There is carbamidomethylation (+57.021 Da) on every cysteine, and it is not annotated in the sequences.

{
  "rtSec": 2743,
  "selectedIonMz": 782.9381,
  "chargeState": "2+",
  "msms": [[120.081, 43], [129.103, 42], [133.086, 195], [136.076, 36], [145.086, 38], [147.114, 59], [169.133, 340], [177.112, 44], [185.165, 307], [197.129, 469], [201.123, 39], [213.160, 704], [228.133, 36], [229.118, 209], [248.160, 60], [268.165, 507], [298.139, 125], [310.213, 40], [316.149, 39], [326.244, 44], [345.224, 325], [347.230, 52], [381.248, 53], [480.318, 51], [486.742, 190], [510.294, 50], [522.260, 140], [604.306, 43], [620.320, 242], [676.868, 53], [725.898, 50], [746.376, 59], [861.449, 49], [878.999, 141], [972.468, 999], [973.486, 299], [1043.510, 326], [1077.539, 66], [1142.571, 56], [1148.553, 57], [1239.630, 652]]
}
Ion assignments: internal PV-CO (169.133), a2 (185.165), internal PV (197.129), b2 (213.160), internal PVA (268.165), internal APE (298.139), internal LPV (310.213), b3 (326.244), y3 (345.224), internal LPVA (381.248), y10++ (486.742), y11++ (522.260), y6 (604.306), y13++ (620.320), y14++ (676.868), y8 (746.376), y10 (972.468), y11 (1043.510), y12 (1142.571), y13 (1239.630)
Proposed sequence: VLLPVAPEAASGDVRA (prob. 99%)
Modifications: none
Theoretical neutral mass: 1563.8621 Da
Mass error: -0.3 ppm
Share of listed intensity explained: 77%
Cleavages seen: 8 of 15
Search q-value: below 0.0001
Source protein: histidine kinase (CCNA_01814, A0A0H3C7H1)
Location: 358-373
Protein's organism: Caulobacter vibrioides
Precursor neutral mass: 1563.862 Da
Order taken from the database: V1-L2, P7-E8, S11-D13, V14-A16

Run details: Sample origin: Caulobacter vibrioides. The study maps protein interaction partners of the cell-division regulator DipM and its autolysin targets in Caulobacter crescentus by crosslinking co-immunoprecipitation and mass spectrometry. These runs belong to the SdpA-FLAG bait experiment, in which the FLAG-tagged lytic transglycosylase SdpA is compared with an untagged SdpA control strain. Digestion of the proteins employed trypsin. Peptides were fragmented with HCD and the spectra were recorded on Q Exactive Plus.